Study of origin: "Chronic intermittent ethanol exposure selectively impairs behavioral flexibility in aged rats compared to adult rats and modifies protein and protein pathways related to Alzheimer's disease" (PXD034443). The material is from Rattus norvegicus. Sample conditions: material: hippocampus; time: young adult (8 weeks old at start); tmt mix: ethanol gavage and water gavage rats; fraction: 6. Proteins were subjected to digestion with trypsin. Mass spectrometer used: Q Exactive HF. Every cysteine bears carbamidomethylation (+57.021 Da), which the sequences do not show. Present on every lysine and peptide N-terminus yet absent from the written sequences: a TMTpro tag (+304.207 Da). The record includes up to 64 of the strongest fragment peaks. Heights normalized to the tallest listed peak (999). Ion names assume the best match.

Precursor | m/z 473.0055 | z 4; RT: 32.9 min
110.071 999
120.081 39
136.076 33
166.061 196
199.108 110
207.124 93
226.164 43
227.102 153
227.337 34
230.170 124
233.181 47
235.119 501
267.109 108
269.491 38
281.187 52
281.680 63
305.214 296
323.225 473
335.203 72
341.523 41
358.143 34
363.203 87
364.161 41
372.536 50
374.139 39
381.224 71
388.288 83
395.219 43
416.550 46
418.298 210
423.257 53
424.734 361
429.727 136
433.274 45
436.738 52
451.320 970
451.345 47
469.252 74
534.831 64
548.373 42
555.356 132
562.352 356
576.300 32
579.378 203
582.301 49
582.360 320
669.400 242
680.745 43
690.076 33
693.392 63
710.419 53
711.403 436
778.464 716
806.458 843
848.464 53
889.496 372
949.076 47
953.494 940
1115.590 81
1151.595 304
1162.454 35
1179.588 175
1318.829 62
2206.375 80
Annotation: 451.320 is y1 +K, 226.164 is y1(2+), 579.378 is y2 +Q, 710.419 is y3 +M, 418.298 is b1 +I, 555.356 is b2 +H, 669.400 is b3 +N, 335.203 is b3(2+), 806.458 is b4 +H, 269.491 is b4(3+), 953.494 is b5 +M(+15.99), 1179.588 is b7 +PE, 562.352 is y2-NH3, 281.680 is y2-NH3(2+), 693.392 is y3-NH3, 395.219 is b4-NH3(2+), 889.496 is b5-CH4SO, 1115.590 is b7-CH4SO, 778.464 is a4, 1151.595 is a7, 199.108 is int PE-CO, 227.102 is int PE, 358.143 is int PEM, 374.139 is int M(+15.99)PE, 110.071 is imm. H, 305.214 is cleaved tag
Peptide: IHNHM(+15.99)PEMQK, almost certain
Mods: oxidation on M5
Calculated monoisotopic mass: 1887.9945 Da
Error: -0.8 ppm
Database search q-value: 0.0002
Protein match: OXA1L, mitochondrial inner membrane protein (Oxa1l, D3ZRH1)
Protein positions: 230-239
Precursor neutral mass: 1887.993 Da
Residues whose order the peaks leave open: P6-E7